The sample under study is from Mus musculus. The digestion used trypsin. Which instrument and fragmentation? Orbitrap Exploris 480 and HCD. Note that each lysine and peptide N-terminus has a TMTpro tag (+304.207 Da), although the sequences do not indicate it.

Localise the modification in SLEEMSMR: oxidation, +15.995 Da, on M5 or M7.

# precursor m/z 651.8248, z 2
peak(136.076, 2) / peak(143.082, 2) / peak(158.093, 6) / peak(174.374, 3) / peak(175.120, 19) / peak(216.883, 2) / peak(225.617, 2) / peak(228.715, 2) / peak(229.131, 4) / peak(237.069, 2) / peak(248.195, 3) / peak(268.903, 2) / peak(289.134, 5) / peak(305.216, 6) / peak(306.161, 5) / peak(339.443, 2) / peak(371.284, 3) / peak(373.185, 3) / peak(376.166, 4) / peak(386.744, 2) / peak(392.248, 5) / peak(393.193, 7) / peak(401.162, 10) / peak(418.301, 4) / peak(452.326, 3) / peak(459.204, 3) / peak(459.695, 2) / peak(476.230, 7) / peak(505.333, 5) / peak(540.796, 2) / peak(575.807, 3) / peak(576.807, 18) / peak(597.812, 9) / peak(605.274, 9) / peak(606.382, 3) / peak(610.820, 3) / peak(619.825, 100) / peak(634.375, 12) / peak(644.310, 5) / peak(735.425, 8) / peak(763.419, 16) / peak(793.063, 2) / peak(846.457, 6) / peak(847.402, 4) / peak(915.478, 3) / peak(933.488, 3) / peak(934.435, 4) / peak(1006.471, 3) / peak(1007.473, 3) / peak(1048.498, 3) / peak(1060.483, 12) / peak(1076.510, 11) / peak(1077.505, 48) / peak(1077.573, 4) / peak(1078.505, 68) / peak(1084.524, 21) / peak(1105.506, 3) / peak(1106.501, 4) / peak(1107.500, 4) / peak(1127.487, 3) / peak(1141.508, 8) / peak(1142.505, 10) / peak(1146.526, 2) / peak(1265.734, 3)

M5 carries the modification: SLEEM(ox)SMR. Looking at y2 at 306.161 and y3 at 393.193, the match is with M5, not with M7.

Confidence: 99%
Assignments: 619.825 precursor-CH4SO²⁺ | 175.120 y1 | 763.419 b4 | 634.375 b3 | 605.274 y5-CH4SO | 735.425 a4 | 393.193 y3 | 476.230 y4-CH4SO | 846.457 b5-CH4SO | 158.093 y1-NH3 | 305.216 whole tag | 306.161 y2 | 289.134 y2-NH3 | 505.333 b2 | 392.248 b1 | 847.402 y7-CH4SO | 376.166 y3-NH3 | 606.382 a3 | 933.488 b6-CH4SO